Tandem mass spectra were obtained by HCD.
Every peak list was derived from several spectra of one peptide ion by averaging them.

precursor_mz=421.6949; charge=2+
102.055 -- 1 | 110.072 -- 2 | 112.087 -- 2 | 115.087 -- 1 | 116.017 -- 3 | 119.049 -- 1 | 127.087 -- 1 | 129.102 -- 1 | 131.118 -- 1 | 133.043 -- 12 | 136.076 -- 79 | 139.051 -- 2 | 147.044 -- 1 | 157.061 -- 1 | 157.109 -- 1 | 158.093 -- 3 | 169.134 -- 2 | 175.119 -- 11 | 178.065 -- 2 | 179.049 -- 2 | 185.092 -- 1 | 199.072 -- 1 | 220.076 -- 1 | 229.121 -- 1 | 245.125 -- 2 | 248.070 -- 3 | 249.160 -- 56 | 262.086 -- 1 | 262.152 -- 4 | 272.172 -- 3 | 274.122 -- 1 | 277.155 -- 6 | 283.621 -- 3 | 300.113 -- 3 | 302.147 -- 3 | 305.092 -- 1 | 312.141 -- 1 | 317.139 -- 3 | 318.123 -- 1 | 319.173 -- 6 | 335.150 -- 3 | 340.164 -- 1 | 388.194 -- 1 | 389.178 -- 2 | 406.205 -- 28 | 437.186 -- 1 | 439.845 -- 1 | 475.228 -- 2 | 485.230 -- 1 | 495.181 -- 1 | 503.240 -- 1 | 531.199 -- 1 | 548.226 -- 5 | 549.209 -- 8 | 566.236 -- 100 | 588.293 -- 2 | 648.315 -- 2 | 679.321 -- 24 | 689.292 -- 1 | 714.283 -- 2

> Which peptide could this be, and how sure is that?
YLC[+57.0215]SGSR (99%)

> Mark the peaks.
{"112.09": "imm R-NH3", "133.04": "imm C(cam)", "136.08": "imm Y", "157.11": "y1-H2O", "158.09": "y1-NH3", "175.12": "y1", "220.08": "internal-C[+57.0215]S-CO", "245.13": "y2-NH3", "248.07": "internal-C[+57.0215]S", "249.16": "a2", "262.15": "y2", "274.12": "internal-LC[+57.0215]", "277.16": "b2", "283.62": "y5++", "302.15": "y3-NH3", "305.09": "internal-C[+57.0215]SG", "319.17": "y3", "340.16": "y6++", "388.19": "y4-H2O", "389.18": "y4-NH3", "406.21": "y4", "437.19": "b3", "548.23": "y5-H2O", "549.21": "y5-NH3", "566.24": "y5", "679.32": "y6"}

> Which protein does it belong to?
Keratin-associated protein 24-1 (KRTAP24-1, Q3LI83), residues 243 to 249.

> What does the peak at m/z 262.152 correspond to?
The peak at m/z 262.152 belongs to y2, i.e. the last 2 residues (SR), charge 1+.

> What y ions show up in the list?
y1, y2, y3, y4, y5 and y6.